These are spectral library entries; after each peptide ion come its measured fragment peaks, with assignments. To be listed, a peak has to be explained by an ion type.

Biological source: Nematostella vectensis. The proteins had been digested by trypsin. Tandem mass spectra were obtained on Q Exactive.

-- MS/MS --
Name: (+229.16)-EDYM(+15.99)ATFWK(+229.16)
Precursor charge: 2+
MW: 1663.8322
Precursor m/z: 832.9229
120.08/8 "immonium F";
136.08/7 "immonium Y";
159.09/8 "immonium W";
230.17/100 "cleaved tag";
331.22/17 "a1";
359.21/18 "b1";
376.27/46 "y1";
446.24/4 "a2";
474.24/59 "b2";
562.35/23 "y2";
609.31/45 "a3";
637.30/14 "b3";
709.42/23 "y3";
720.34/11 "b4-CH4SO";
791.37/12 "b5-CH4SO";
810.47/13 "y4";
823.91/5 "parent-H2O(2+)";
881.50/11 "y5";
892.42/12 "b6-CH4SO";
956.42/4 "b6";
964.54/11 "y6-CH4SO";
1039.49/13 "b7-CH4SO";
1103.48/3 "b7";
1127.60/18 "y7-CH4SO";
1225.57/6 "b8-CH4SO";
1242.63/9 "y8-CH4SO"
Est. probability: 99%

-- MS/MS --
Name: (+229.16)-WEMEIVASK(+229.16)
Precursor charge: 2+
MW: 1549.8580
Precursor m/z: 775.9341
102.05/5 "immonium E";
230.17/100 "cleaved tag";
376.27/31 "y1";
388.25/5 "a1";
416.24/10 "b1";
463.30/11 "y2";
517.29/3 "a2";
534.34/11 "y3";
545.29/12 "b2";
633.41/9 "y4";
676.32/5 "b3";
746.49/4 "y5";
805.36/16 "b4";
875.53/3 "y6";
918.45/7 "b5";
1006.57/3 "y7";
1017.52/7 "b6";
1088.55/4 "b7";
1135.61/3 "y8"
Est. probability: 99%

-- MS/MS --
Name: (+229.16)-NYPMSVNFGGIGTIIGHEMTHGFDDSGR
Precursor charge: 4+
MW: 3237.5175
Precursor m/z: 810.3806
110.07/29 "immonium H";
112.09/3 "immonium R-NH3";
120.08/98 "immonium F";
136.07/6 "immonium Y";
143.12/11 "int GI-CO";
158.09/5 "y1-NH3";
159.11/15 "int SV-CO";
167.09/6 "int GH-CO";
171.11/5 "int GI";
175.12/12 "y1";
187.11/12 "int SV";
195.09/14 "int GH";
205.09/7 "int FG";
214.12/14 "int VN";
228.13/4 "int GGI";
230.17/9 "cleaved tag";
232.14/4 "y2";
234.12/21 "int NF-CO";
239.11/3 "int TH";
254.15/22 "int IGT-H2O";
262.12/26 "int NF";
267.11/7 "int HE";
272.16/11 "int IGT";
298.12/15 "int PMS-H2O";
301.15/8 "int SVN";
308.17/6 "int IGH";
316.13/4 "int PMS";
319.17/67 "y3";
324.13/11 "int GHE";
329.18/5 "int GIGT";
344.21/24 "b1";
376.16/7 "int NFGG";
434.19/32 "y4";
455.16/3 "int GHEM";
507.27/100 "b2";
549.22/7 "y5";
604.32/38 "b3";
707.36/7 "a4";
735.36/55 "b4";
753.31/28 "y7";
794.40/11 "a5";
804.38/72 "b5-H2O";
822.39/64 "b5";
890.36/23 "y8";
893.46/8 "a6";
903.45/19 "b6-H2O";
921.46/23 "b6";
991.41/15 "y9";
1035.50/29 "b7";
1122.45/17 "y10";
1182.57/17 "b8";
1222.56/4 "b9-NH3";
1233.48/4 "y11-H2O";
1239.58/4 "b9";
1251.49/15 "y11";
1279.58/9 "b10-NH3";
1296.61/9 "b10";
1388.55/21 "y12";
1427.56/4 "y13-H2O";
1445.57/42 "y13";
1540.64/3 "y14-H2O";
1558.65/27 "y14";
1671.73/8 "y15";
1772.78/5 "y16";
1811.79/6 "y17-H2O";
1829.80/23 "y17";
1942.88/3 "y18";
1999.90/5 "y19";
2038.91/3 "y20-H2O";
2056.92/11 "y20";
2203.99/3 "y21"
Est. probability: 99%